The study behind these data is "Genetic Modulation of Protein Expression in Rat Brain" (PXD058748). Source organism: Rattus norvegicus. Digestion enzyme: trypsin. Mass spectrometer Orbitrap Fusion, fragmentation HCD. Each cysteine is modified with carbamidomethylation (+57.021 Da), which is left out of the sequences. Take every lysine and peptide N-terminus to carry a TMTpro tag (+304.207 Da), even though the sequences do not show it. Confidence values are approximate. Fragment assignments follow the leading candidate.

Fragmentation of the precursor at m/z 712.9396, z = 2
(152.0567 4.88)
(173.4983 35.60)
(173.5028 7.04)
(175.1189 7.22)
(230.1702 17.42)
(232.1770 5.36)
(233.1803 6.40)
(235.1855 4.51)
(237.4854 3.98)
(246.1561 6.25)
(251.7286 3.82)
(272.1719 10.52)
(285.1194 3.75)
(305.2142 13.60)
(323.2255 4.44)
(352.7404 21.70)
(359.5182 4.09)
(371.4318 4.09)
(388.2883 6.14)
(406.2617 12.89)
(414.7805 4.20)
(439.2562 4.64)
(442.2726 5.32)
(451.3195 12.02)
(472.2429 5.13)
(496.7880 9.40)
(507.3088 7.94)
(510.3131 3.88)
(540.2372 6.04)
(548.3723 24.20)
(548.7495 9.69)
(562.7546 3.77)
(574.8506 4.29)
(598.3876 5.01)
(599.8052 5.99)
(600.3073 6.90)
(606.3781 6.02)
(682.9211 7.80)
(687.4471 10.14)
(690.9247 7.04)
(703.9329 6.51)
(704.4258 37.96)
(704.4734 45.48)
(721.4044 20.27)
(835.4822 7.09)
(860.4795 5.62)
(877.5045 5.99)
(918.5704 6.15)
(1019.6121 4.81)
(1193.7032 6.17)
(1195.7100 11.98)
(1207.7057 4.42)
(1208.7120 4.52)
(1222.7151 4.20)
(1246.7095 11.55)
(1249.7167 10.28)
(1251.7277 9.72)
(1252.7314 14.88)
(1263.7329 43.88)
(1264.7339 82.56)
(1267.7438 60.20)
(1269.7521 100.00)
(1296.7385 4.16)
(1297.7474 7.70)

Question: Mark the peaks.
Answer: intact tag = 305.21, b1 = 406.26, b5^2+ = 439.26, y1 = 451.32, b2 = 507.31, y6^2+ = 510.31, y2 = 548.37, b3 = 606.38, y3-NH3 = 687.45, precursor-H2O^2+ = 703.93, precursor-NH3^2+ = 704.43, y3 = 704.47, b4 = 721.40, b5-NH3 = 860.48, b5 = 877.50, y5 = 918.57, y6 = 1019.61

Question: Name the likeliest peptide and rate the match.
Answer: TTVDRPK
Assignment confidence: confident, 99%
Could also be: n/a

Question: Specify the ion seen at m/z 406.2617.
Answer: You are looking at b1 at m/z 406.2617, which corresponds to the first residue (T), charge 1+.

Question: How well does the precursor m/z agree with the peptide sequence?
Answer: m/z calculated: 712.9395. Resulting error: +0.2 ppm.

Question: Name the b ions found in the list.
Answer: b1, b2, b3, b4 and b5.